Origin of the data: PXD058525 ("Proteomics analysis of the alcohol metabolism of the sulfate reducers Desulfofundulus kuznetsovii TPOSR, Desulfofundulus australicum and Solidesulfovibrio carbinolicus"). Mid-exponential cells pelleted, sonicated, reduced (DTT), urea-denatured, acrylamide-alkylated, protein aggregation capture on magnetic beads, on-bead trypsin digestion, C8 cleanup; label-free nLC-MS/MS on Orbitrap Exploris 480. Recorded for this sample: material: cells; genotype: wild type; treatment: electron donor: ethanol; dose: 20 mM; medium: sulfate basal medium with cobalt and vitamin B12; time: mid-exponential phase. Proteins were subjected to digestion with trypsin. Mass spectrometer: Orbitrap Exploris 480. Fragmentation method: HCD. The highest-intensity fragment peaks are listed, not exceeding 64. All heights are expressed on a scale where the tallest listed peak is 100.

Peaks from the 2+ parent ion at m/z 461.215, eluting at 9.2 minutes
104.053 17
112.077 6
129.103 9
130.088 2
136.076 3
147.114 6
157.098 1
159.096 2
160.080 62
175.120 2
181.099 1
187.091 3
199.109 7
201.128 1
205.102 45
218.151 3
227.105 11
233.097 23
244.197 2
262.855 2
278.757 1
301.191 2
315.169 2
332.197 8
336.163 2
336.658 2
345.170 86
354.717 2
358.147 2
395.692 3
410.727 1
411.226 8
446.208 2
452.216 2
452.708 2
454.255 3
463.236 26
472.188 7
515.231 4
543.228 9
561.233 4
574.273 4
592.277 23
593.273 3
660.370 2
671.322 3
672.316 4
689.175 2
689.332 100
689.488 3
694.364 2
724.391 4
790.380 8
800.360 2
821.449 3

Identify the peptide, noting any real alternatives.
MTPEMNAK
Confidence in the match: confident

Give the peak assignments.
- immonium M, 104.053
- y_1-H2O, 129.103
- y_1-NH3, 130.088
- y_1, 147.114
- internal TP-H2O, 181.099
- internal TP, 199.109
- a_2, 205.102
- y_2, 218.151
- internal PE, 227.105
- b_2, 233.097
- y_3-NH3, 315.169
- y_3, 332.197
- y_6-H2O++, 336.163
- y_6-NH3++, 336.658
- y_6++, 345.170
- internal PEM, 358.147
- y_7++, 395.692
- y_4-NH3, 446.208
- y_4, 463.236
- internal PEMN, 472.188
- internal PEMNA, 543.228
- y_5-H2O, 574.273
- y_5, 592.277
- y_6-H2O, 671.322
- y_6, 689.332
- y_7, 790.380